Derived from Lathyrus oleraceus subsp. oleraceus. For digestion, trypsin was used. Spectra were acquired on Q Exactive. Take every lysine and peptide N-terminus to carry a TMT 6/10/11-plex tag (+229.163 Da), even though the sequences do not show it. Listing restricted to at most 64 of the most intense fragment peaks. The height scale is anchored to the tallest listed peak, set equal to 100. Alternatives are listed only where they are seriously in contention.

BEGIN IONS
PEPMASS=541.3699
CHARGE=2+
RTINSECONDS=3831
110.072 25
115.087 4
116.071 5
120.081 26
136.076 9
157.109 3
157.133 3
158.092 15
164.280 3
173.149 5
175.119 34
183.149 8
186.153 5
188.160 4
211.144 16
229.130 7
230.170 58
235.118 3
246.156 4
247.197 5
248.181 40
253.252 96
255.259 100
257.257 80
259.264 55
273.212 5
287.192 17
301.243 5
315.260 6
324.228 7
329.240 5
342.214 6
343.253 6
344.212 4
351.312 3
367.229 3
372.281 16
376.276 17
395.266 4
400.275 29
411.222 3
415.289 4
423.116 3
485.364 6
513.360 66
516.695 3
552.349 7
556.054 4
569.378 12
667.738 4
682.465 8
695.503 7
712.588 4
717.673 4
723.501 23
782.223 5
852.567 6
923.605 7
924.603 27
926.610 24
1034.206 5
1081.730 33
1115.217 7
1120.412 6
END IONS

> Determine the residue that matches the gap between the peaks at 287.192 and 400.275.
Gap 113.083: leucine or isoleucine (L/I), residue mass 113.084.

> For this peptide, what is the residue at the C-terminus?
Arginine, R.

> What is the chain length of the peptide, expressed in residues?
Residue count: 8.

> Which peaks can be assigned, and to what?
175.12 y1, 246.16 y2, 569.38 y5, 682.47 y6, 287.19 b1, 400.28 b2, 513.36 b3, 723.50 b5, 157.11 y1-H2O, 158.09 y1-NH3, 229.13 y2-NH3, 342.21 y3-NH3, 552.35 y5-NH3, 372.28 a2, 485.36 a3, 695.50 a5, 1081.73 precursor, 324.23 IIP internal, 395.27 PLLA internal, 230.17 whole tag

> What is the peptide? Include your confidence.
  GIIPLLAR [99%]

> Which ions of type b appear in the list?
b1, b2, b3 and b5.

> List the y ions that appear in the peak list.
y1, y2, y5 and y6.

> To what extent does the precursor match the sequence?
The error is +2.8 ppm, given a calculated m/z of 541.3684.

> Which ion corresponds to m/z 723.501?
m/z 723.501 is b5: the first 5 residues (GIIPL), charge 1+.